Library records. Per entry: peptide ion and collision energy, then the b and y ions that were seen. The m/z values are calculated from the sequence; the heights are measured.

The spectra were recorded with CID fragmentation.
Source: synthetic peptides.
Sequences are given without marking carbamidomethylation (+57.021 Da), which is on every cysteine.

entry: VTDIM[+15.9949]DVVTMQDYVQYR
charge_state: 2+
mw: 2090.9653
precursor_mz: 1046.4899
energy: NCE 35
mz: [316.150, 338.182, 429.234, 466.241, 565.309, 576.270, 602.277, 651.811, 691.297, 701.345, 728.373, 758.859, 790.365, 832.376, 843.400, 888.918, 889.434, 946.432, 971.458, 990.481, 1102.499, 1121.522, 1203.546, 1249.580, 1302.615, 1364.607, 1401.683, 1516.710, 1527.671, 1626.739, 1663.745, 1754.798, 1917.861]
intensity: [1, 5, 3, 19, 14, 2, 4, 1, 10, 1, 21, 5, 29, 1, 26, 3, 38, 1, 48, 12, 32, 15, 100, 7, 60, 5, 9, 11, 6, 10, 6, 5, 4]
annotation: ["b(3)", "y(2)", "b(4)", "y(3)", "y(4)", "b(5)", "y(9)++", "y(10)++", "b(6)", "y(11)++", "y(5)", "y(12)++", "b(7)", "y(13)++", "y(6)", "y(14)++", "b(8)", "y(15)++", "y(7)", "b(9)", "y(8)", "b(10)", "y(9)", "b(11)", "y(10)", "b(12)", "y(11)", "y(12)", "b(13)", "b(14)", "y(13)", "b(15)", "b(16)"]

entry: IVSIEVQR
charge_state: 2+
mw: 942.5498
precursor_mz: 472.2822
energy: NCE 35
mz: [175.119, 213.160, 300.192, 303.178, 366.206, 402.246, 413.276, 415.740, 531.289, 542.318, 644.373, 731.405, 769.445, 830.473]
intensity: [4, 30, 4, 3, 4, 6, 2, 1, 15, 3, 8, 100, 3, 2]
annotation: ["y(1)", "b(2)", "b(3)", "y(2)", "y(6)++", "y(3)", "b(4)", "y(7)++", "y(4)", "b(5)", "y(5)", "y(6)", "b(7)", "y(7)"]

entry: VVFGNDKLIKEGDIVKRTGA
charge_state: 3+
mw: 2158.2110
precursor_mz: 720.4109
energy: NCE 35
mz: [372.740, 404.225, 430.253, 458.764, 523.285, 532.320, 587.333, 622.356, 631.389, 632.304, 643.875, 700.417, 708.380, 744.473, 764.464, 821.978, 859.500, 873.483, 878.504, 907.510, 916.521, 981.044, 986.567, 1030.579, 1045.564, 1173.659]
intensity: [3, 3, 1, 4, 5, 6, 5, 2, 9, 4, 3, 6, 7, 8, 14, 5, 3, 2, 6, 16, 8, 100, 5, 1, 5, 2]
annotation: ["y(7)++", "y(4)", "y(8)++", "y(9)++", "y(10)++", "y(5)", "y(11)++", "b(11)++", "y(6)", "b(6)", "y(12)++", "y(13)++", "b(13)++", "y(7)", "y(14)++", "y(15)++", "y(8)", "b(8)", "b(16)++", "y(17)++", "y(9)", "y(18)++", "b(9)", "y(19)++", "y(10)", "y(11)"]

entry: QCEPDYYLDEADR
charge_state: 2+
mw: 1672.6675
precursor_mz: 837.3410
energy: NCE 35
mz: [289.096, 290.146, 361.183, 418.139, 490.226, 605.253, 628.775, 630.219, 693.296, 718.337, 773.312, 793.282, 881.400, 956.345, 1044.463, 1069.430, 1159.490, 1184.456, 1256.543, 1313.499, 1384.536, 1385.586, 1499.563]
intensity: [5, 5, 9, 11, 21, 51, 80, 4, 6, 69, 5, 6, 100, 4, 30, 3, 5, 4, 87, 2, 1, 16, 2]
annotation: ["b(2)", "y(2)", "y(3)", "b(3)", "y(4)", "y(5)", "y(10)++", "b(5)", "y(11)++", "y(6)", "y(12)++", "b(6)", "y(7)", "b(7)", "y(8)", "b(8)", "y(9)", "b(9)", "y(10)", "b(10)", "b(11)", "y(11)", "b(12)"]

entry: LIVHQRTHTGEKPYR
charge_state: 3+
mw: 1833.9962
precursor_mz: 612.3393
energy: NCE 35
mz: [227.175, 326.244, 374.235, 375.201, 424.759, 425.725, 435.235, 463.303, 493.288, 494.254, 543.812, 544.778, 563.330, 572.323, 591.361, 622.828, 636.844, 686.858, 692.373, 700.891, 747.462, 749.394, 755.387, 804.921, 830.950, 848.510, 850.442, 861.463, 985.569, 987.501, 1088.548]
intensity: [9, 2, 2, 1, 1, 8, 11, 7, 10, 5, 9, 3, 18, 4, 30, 7, 11, 40, 7, 7, 8, 18, 79, 100, 11, 2, 13, 4, 4, 2, 1]
annotation: ["b(2)", "b(3)", "b(6)++", "y(6)++", "b(7)++", "y(7)++", "y(3)", "b(4)", "b(8)++", "y(8)++", "b(9)++", "y(9)++", "y(4)", "b(10)++", "b(5)", "y(10)++", "b(11)++", "y(11)++", "y(5)", "b(12)++", "b(6)", "y(6)", "y(12)++", "y(13)++", "b(14)++", "b(7)", "y(7)", "y(14)++", "b(8)", "y(8)", "y(9)"]

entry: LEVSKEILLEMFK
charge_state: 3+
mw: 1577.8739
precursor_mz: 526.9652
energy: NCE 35
mz: [243.134, 334.178, 342.202, 390.720, 400.232, 425.222, 447.262, 456.774, 513.316, 554.264, 557.329, 575.831, 619.347, 667.348, 668.881, 686.372, 733.402, 780.432, 799.456, 912.540]
intensity: [15, 4, 2, 4, 2, 3, 2, 6, 2, 8, 1, 1, 10, 16, 100, 2, 11, 6, 6, 4]
annotation: ["b(2)", "y(5)++", "b(3)", "y(6)++", "b(7)++", "y(3)", "y(7)++", "b(8)++", "b(9)++", "y(4)", "b(5)", "y(9)++", "y(10)++", "y(5)", "y(11)++", "b(6)", "y(12)++", "y(6)", "b(7)", "b(8)"]

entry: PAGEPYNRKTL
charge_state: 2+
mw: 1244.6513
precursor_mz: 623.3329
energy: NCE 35
mz: [226.119, 233.150, 355.161, 361.245, 446.256, 507.262, 517.346, 539.288, 557.786, 574.807, 615.277, 631.389, 794.452, 885.421, 891.505, 1013.516, 1020.547, 1077.569, 1148.606]
intensity: [10, 2, 34, 2, 17, 21, 3, 40, 37, 23, 33, 3, 3, 4, 100, 6, 2, 12, 2]
annotation: ["b(3)", "y(2)", "b(4)", "y(3)", "y(7)++", "b(9)++", "y(4)", "y(9)++", "b(10)++", "y(10)++", "b(6)", "y(5)", "y(6)", "b(8)", "y(7)", "b(9)", "y(8)", "y(9)", "y(10)"]

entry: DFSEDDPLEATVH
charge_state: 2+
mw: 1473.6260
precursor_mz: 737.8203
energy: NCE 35
mz: [255.145, 263.103, 350.135, 356.193, 383.708, 427.230, 441.222, 479.177, 556.273, 563.257, 594.204, 606.773, 669.357, 680.307, 709.231, 766.409, 806.284, 881.436, 919.368, 996.463, 1048.411, 1119.448, 1125.506, 1212.538, 1220.495, 1319.564]
intensity: [3, 12, 9, 18, 2, 37, 1, 7, 19, 3, 19, 100, 8, 10, 81, 87, 2, 51, 17, 74, 41, 23, 27, 50, 5, 11]
annotation: ["y(2)", "b(2)", "b(3)", "y(3)", "y(7)++", "y(4)", "y(8)++", "b(4)", "y(5)", "y(10)++", "b(5)", "y(11)++", "y(6)", "y(12)++", "b(6)", "y(7)", "b(7)", "y(8)", "b(8)", "y(9)", "b(9)", "b(10)", "y(10)", "y(11)", "b(11)", "b(12)"]

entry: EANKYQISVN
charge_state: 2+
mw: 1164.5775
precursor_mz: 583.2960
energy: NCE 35
mz: [201.087, 232.129, 303.648, 315.130, 319.161, 367.677, 424.219, 426.235, 432.245, 443.225, 467.735, 483.256, 517.269, 518.775, 560.304, 606.288, 723.367, 734.347, 847.431, 851.462, 934.463, 965.505, 1033.531]
intensity: [2, 14, 1, 2, 50, 2, 3, 6, 41, 19, 12, 5, 35, 7, 35, 9, 24, 33, 100, 7, 24, 9, 45]
annotation: ["b(2)", "y(2)", "b(5)++", "b(3)", "y(3)", "b(6)++", "b(7)++", "y(7)++", "y(4)", "b(4)", "b(8)++", "y(8)++", "b(9)++", "y(9)++", "y(5)", "b(5)", "y(6)", "b(6)", "b(7)", "y(7)", "b(8)", "y(8)", "b(9)"]

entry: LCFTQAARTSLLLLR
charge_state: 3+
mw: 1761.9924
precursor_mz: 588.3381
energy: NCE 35
mz: [274.122, 288.203, 401.287, 421.190, 474.740, 486.322, 514.371, 522.238, 525.263, 557.359, 568.779, 621.388, 625.322, 627.455, 671.912, 681.864, 714.487, 721.334, 745.446, 815.535, 825.461]
intensity: [9, 1, 3, 1, 4, 3, 7, 5, 2, 4, 4, 5, 3, 6, 15, 2, 2, 2, 100, 2, 12]
annotation: ["b(2)", "y(2)", "y(3)", "b(3)", "b(8)++", "y(8)++", "y(4)", "b(4)", "b(9)++", "y(10)++", "b(10)++", "y(11)++", "b(11)++", "y(5)", "y(12)++", "b(12)++", "y(6)", "b(6)", "y(13)++", "y(7)", "y(14)++"]

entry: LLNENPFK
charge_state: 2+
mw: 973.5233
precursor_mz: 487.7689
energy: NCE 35
mz: [227.175, 341.218, 374.685, 391.234, 431.227, 470.261, 505.277, 584.304, 634.320, 748.362, 828.425, 861.446]
intensity: [20, 3, 2, 6, 3, 6, 6, 3, 8, 100, 2, 6]
annotation: ["b(2)", "b(3)", "y(6)++", "y(3)", "y(7)++", "b(4)", "y(4)", "b(5)", "y(5)", "y(6)", "b(7)", "y(7)"]

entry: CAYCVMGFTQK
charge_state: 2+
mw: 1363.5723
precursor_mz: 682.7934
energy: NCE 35
mz: [232.075, 275.171, 376.219, 395.138, 405.713, 485.728, 523.287, 555.169, 567.260, 580.309, 602.778, 654.237, 711.349, 785.278, 810.418, 842.299, 970.448, 989.368, 1090.416, 1133.512, 1204.549, 1218.474]
intensity: [16, 3, 43, 53, 1, 4, 18, 19, 22, 100, 2, 51, 100, 52, 50, 14, 92, 44, 8, 100, 3, 11]
annotation: ["b(2)", "y(2)", "y(3)", "b(3)", "y(7)++", "y(8)++", "y(4)", "b(4)", "y(9)++", "y(5)", "y(10)++", "b(5)", "y(6)", "b(6)", "y(7)", "b(7)", "y(8)", "b(8)", "b(9)", "y(9)", "y(10)", "b(10)"]